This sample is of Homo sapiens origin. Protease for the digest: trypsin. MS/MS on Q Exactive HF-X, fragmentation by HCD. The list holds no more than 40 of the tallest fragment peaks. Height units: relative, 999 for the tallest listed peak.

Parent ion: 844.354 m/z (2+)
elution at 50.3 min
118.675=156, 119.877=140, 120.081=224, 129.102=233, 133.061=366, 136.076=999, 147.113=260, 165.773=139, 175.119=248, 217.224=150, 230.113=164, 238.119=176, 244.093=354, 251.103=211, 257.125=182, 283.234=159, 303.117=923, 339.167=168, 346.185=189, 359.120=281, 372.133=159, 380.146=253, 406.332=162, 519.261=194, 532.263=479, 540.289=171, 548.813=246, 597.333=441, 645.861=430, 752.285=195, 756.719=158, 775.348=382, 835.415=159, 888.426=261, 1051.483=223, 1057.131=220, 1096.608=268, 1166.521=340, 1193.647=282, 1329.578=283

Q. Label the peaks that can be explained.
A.
| m/z | ion |
|---|---|
| 136.08 | imm(Y) |
| 532.26 | y4 |
| 775.35 | y6 |
| 244.09 | b2 |
| 1166.52 | y9 |
| 1329.58 | y10 |
| 359.12 | b3 |
| 888.43 | y7 |
| 175.12 | y1 |
| 346.19 | y3 |

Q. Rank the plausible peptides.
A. DQDYDYLNEWGNR (confidence 99%)

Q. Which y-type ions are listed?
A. y1, y3, y4, y6, y7, y9 and y10.

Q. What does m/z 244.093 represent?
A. m/z: 244.093 | Ion: b2 | Description: the first 2 residues (DQ), charge 1+

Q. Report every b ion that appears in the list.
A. b2 and b3.